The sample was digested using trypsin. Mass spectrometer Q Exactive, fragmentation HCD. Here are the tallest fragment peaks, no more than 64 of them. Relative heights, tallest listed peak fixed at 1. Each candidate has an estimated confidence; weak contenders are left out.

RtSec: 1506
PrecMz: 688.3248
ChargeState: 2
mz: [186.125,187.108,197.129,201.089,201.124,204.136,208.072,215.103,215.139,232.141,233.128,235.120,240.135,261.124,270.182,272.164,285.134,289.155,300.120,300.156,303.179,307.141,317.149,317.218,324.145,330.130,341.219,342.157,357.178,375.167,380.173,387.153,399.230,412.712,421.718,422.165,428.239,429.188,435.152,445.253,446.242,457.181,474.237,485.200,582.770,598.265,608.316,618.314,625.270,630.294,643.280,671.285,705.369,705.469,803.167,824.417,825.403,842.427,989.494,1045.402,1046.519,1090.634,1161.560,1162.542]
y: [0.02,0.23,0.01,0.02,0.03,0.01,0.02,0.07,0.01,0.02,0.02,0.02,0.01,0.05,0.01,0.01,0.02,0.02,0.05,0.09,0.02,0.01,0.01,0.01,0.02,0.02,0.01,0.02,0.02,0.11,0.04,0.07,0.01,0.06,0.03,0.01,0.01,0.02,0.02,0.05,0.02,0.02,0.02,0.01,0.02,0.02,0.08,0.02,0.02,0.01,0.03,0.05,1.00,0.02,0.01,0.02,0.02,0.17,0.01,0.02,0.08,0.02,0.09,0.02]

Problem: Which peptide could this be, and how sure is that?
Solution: DVDGFHPYNVGR - 99%

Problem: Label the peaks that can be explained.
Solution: 187.11 a2; 215.10 b2; 232.14 y2; 233.13 int(PY-CO); 235.12 int(HP); 261.12 int(PY); 285.13 int(FH); 330.13 b3; 342.16 int(GFH); 375.17 int(PYN); 387.15 b4; 421.72 y7++; 445.25 y4; 457.18 int(DGFH); 474.24 int(PYNV); 608.32 y5; 643.28 a6; 671.29 b6; 705.37 y6; 825.40 y7-NH3; 842.43 y7; 989.49 y8; 1046.52 y9

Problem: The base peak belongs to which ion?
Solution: m/z 705.369 is labelled y6, which refers to the last 6 residues (PYNVGR), charge 1+.

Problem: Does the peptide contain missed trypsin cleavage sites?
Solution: None present.

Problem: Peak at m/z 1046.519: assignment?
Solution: The ion observed at m/z 1046.519 is y9. It represents the last 9 residues (GFHPYNVGR), charge 1+.

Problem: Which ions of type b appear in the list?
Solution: b2, b3, b4 and b6.